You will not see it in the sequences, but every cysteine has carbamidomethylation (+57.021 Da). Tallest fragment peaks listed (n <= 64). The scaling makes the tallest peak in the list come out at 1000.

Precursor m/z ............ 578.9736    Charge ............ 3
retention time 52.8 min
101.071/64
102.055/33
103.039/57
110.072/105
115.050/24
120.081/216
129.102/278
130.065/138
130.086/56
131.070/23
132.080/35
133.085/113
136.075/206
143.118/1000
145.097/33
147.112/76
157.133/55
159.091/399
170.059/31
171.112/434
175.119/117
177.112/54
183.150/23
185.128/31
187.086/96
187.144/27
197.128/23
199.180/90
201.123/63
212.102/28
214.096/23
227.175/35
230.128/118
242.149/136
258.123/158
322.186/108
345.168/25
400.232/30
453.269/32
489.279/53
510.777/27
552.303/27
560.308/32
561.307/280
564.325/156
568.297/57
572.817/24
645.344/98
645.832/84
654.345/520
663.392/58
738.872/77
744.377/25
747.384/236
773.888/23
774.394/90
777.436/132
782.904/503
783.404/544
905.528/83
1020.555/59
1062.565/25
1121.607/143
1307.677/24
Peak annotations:
564.33  y(4)
663.39  y(5)
777.44  y(6)
905.53  y(7)
453.27  y(7)++
1020.56  y(8)
510.78  y(8)++
1121.61  y(9)
561.31  y(9)++
1307.68  y(10)
654.35  y(10)++
747.38  y(11)++
782.90  y(12)++
171.11  b(2)
242.15  b(3)
115.05  y(1)-H2O
552.30  y(9)-H2O++
645.34  y(10)-H2O++
645.83  y(10)-NH3++
738.87  y(11)-NH3++
774.39  y(12)-NH3++
143.12  a(2)
157.13  internal IA-CO
185.13  internal IA
230.13  internal AW-CO
258.12  internal AW
489.28  internal NVKF
120.08  imm F
159.09  imm W
783.40  y(12)++ isotope
First choice: GIAWWTDKNVKFRN (confidence 99%)
Calculated mass: 1733.9002 Da | From protein: Cell cycle control protein 50A (TMEM30A, Q9NV96) | Residues: 203-216 | Measured neutral mass: 1733.899 Da | Order taken from the database: G1-I2, K11-N14

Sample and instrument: Taxon: Homo sapiens. Recorded for this sample: extract: K-GG peptide immunoprecipitation; dose: 5 mg protein input. For these spectra the fragmentation method was HCD.